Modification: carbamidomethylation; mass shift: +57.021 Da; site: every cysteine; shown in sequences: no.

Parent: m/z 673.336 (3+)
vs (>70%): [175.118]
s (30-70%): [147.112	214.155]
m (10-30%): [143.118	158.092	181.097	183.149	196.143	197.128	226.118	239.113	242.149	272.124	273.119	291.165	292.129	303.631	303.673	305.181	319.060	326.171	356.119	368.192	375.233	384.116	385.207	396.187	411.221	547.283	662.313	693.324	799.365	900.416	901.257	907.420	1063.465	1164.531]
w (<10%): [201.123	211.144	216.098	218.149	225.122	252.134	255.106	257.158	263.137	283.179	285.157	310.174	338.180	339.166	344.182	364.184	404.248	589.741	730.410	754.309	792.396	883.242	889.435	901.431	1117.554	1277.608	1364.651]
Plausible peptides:
- QIGGGIQSITYTHN[+0.9840]GDISR - 99%
Modified residues: deamidation on N14
Calculated mass: 2016.9865 Da
Share of listed intensity explained: 36%
Backbone bonds with an ion: 11 of 18
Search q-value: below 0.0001
Order taken from the database: Q1-I2, G3-Q7, G15-D16, I17-S18
Marked peaks: 158.092 (y1-NH3+), 175.118 (y1+), 214.155 (a2+), 225.122 (b2-NH3+), 242.149 (b2+), 285.157 (int IGGG), 338.180 (b4-H2O+), 339.166 (b4-NH3+), 375.233 (y3+), 396.187 (b5-NH3+), 547.283 (y5+), 662.313 (y6+), 799.365 (y7+), 900.416 (y8+), 1063.465 (y9+), 1164.531 (y10+), 1277.608 (y11+), 1364.651 (y12+)

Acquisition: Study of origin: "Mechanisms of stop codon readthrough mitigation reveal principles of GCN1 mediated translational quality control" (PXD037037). Organisms in this study: Caenorhabditis elegans and Homo sapiens. Proteolytic enzyme: trypsin. Mass spectrometer: Q Exactive HF. Fragmentation method: HCD.